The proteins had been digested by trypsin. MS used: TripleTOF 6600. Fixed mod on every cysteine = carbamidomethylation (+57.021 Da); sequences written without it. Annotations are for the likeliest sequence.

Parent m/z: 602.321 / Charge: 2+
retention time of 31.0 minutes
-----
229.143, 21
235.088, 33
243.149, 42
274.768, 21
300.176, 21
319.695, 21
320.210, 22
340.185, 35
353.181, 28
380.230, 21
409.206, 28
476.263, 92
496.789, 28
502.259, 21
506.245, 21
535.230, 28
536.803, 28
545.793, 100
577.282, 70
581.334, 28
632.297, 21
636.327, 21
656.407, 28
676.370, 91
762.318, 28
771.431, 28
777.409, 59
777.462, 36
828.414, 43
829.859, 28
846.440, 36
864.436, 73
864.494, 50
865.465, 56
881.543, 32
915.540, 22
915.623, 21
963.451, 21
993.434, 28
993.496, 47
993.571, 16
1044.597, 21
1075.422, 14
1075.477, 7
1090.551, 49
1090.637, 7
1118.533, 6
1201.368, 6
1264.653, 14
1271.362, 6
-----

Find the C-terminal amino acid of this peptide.
It is arginine (R).

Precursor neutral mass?
The calculation (m/z − 1.00728) × 2 returns 1202.627 Da.

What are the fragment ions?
[(545.793, "y10^2"), (476.263, "y4"), (676.370, "y6"), (864.436, "y8"), (777.409, "y7"), (1090.551, "y10"), (993.496, "y9"), (846.440, "y8-18"), (340.185, "b3"), (409.206, "b4-18")]

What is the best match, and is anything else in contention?
LPESTVTPGFR (prob. 0.99)

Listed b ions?
b3.

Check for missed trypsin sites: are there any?
Zero.

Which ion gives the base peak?
m/z: 545.793 | Ion: y10^2 | Description: the last 10 residues (PESTVTPGFR), charge 2+

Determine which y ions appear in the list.
y4, y6, y7, y8, y9 and y10.